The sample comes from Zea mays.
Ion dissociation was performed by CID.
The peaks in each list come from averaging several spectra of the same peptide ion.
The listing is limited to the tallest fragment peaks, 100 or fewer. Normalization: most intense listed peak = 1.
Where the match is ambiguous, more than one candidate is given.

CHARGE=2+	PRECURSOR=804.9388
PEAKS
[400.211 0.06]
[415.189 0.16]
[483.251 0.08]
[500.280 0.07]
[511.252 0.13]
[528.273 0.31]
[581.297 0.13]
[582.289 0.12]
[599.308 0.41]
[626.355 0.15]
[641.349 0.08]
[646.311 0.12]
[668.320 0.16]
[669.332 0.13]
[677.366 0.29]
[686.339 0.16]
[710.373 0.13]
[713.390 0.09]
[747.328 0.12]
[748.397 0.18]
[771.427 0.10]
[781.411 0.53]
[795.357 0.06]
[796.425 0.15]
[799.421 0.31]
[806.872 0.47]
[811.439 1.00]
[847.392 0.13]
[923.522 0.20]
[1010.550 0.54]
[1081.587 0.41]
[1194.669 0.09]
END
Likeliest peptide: TGGAQLASIPSPGSLPR (probable, 90%)
PTMs: none | Calculated mass: 1607.8631 Da | Residues the ladder does not order: T1-Q5, P12-R17
Fragment ions:
1010.550: y10+
781.411: b9-H2O+
599.308: b7+
1081.587: y11+
799.421: b9+
528.273: b6+
923.522: y9+
415.189: b5+
686.339: b8+
626.355: y6+
581.297: b7-H2O+
771.427: a9+
713.390: y7+
1194.669: y12+
500.280: a6+
400.211: internal QLAS